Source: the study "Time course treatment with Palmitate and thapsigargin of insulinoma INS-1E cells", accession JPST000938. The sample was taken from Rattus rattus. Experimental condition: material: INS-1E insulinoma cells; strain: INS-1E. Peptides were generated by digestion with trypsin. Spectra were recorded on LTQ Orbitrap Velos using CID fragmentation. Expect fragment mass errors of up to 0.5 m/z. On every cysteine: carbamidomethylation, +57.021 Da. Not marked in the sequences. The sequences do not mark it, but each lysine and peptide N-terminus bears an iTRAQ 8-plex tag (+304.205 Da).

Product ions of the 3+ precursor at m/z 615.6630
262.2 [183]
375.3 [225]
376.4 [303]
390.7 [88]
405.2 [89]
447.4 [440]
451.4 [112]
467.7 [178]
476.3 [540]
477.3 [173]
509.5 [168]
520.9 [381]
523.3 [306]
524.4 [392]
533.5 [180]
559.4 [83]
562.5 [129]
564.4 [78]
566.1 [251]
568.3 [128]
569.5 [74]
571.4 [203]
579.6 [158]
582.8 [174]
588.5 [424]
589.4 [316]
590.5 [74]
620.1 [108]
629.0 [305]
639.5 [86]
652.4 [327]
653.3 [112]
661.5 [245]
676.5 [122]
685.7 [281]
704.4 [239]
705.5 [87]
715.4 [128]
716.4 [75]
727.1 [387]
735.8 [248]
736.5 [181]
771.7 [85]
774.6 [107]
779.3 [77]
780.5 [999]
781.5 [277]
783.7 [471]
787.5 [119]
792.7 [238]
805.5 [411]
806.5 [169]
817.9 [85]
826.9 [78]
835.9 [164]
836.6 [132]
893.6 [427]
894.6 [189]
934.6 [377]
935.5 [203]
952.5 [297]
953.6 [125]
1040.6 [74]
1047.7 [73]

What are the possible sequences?
AFEQLM[Oxidation]TDLTLSR
P(correct): 99%

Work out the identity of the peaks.
y2 = 262.2, y3 = 375.3, y4 = 476.3, y5 = 589.4, y6 = 704.4, y7 = 805.5, y8 = 952.5, y9^2 = 533.5, b1 = 376.4, b2 = 523.3, b3 = 652.4, b4 = 780.5, b5 = 893.6, b6 = 1040.6, b6^2 = 520.9, b8^2 = 629.0, b9^2 = 685.7, b11^2 = 792.7, b12^2 = 835.9, y7-H2O = 787.5, y9-H2O = 1047.7, b7-H2O^2 = 562.5, b8-H2O^2 = 620.1, b9-H2O^2 = 676.5, b11-H2O^2 = 783.7, b12-H2O^2 = 826.9, b7^2 or y5-H2O = 571.4, y12^2 or b10^2 = 735.8, y4 iso1 = 477.3, y5 iso1 = 590.5, b3 iso1 = 653.3, y6 iso1 = 705.5, b4 iso1 = 781.5, y7 iso1 = 806.5, b5 iso1 = 894.6, y8 iso1 = 953.6

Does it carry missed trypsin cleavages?
No.